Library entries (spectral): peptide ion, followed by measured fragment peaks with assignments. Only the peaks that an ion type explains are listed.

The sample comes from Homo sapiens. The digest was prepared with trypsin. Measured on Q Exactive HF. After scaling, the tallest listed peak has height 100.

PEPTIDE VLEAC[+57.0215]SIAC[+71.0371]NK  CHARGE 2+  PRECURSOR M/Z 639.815
129.10	43 <y1-H2O>;
130.09	8 <y1-NH3>;
133.04	8 <imm. C(cam)>;
147.11	30 <y1>;
185.16	100 <a2>;
213.16	49 <b2>;
215.14	7 <int. LE-CO>;
243.13	8 <int. LE>;
261.16	13 <y2>;
342.20	11 <b3>;
435.20	32 <y3>;
506.24	39 <y4>;
619.32	9 <y5>;
706.36	25 <y6>;
866.38	24 <y7>;
937.42	33 <y8>;
1066.46	32 <y9>
Chance of being right: 90%

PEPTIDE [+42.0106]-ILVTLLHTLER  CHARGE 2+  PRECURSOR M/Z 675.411
128.11	81 <a1>;
175.12	25 <y1>;
241.19	100 <a2>;
251.18	8 <b2-H2O>;
269.19	80 <b2>;
368.25	10 <b3>;
451.29	30 <b4-H2O>;
469.30	6 <b4>;
518.29	9 <y4>;
655.35	40 <y5>;
768.44	34 <y6>;
881.51	25 <y7>;
982.57	85 <y8>;
1081.63	53 <y9>;
1194.72	8 <y10>
Chance of being right: 85%